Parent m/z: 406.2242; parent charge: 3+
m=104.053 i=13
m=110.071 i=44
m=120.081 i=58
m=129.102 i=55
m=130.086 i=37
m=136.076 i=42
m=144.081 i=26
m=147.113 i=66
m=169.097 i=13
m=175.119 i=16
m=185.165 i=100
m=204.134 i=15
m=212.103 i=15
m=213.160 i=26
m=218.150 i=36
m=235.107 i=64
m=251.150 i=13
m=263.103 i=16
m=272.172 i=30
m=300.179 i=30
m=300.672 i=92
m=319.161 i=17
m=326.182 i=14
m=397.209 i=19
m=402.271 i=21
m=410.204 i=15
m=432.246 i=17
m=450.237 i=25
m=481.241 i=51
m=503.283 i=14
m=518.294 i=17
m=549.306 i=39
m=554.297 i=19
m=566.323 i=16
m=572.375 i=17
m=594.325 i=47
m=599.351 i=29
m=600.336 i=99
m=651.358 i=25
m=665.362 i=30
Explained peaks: y1 175.12, y5 651.36, y5^2 326.18, b2 251.15, immonium M 104.05, immonium H 110.07
Best candidate: HLAIMPHLER (strong, 90%)
Molecular formula: C54H89N17O13S | Calculated monoisotopic mass: 1215.6546 Da | Error: -3.2 ppm | Matched intensity: 9% | Backbone bonds with an ion: 3 of 9 | Order not fixed by the main ion series: H1-L2, A3-M5, P6-E9

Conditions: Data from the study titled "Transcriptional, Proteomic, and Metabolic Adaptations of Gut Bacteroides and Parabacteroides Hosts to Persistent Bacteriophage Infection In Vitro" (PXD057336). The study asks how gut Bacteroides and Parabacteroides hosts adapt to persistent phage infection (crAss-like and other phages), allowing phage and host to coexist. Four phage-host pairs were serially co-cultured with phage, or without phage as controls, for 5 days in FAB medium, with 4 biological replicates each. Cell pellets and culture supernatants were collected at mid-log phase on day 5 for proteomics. The digestion used trypsin. MS2 spectra: HCD, acquired on Orbitrap Exploris 480.